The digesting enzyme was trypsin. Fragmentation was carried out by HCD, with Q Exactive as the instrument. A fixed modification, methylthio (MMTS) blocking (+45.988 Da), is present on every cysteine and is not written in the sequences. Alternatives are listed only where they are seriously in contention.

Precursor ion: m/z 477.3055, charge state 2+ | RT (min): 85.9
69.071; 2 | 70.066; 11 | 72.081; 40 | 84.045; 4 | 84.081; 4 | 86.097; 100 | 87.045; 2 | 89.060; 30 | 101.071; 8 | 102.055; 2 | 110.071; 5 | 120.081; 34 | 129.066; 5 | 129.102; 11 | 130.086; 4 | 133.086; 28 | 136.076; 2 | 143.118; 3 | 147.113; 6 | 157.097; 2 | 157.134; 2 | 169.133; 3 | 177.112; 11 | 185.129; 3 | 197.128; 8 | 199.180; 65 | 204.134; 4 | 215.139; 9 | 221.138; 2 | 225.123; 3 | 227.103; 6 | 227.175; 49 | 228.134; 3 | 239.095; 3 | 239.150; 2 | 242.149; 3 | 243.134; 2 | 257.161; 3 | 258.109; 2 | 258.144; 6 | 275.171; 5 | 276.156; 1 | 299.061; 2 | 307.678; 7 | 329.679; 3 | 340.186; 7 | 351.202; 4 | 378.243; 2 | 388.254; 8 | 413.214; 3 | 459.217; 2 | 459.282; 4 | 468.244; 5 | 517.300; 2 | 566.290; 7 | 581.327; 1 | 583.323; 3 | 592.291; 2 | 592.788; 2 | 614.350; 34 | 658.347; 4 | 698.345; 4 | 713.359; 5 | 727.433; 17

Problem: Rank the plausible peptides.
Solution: {"IIIPEIQK": "very high, 99%"}

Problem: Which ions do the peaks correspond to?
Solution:
y1+	147.11
y2+	275.17
y3+	388.25
y4+	517.30
y5+	614.35
y5++	307.68
y6+	727.43
b2+	227.18
y1-H2O+	129.10
y1-NH3+	130.09
y2-H2O+	257.16
y2-NH3+	258.14
a2+	199.18
internal-EI-CO	215.14
internal-EI-H2O	225.12
internal-PE	227.10
internal-IQ	242.15
internal-EI	243.13
internal-IPE	340.19
internal-PEIQ	468.24
immonium P	70.07
immonium E-H2O	84.05
immonium K-NH3	84.08
immonium L/I	86.10
immonium Q	101.07
immonium E	102.06

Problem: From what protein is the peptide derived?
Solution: Exportin-2 (CSE1L, P55060), residues 825 to 832.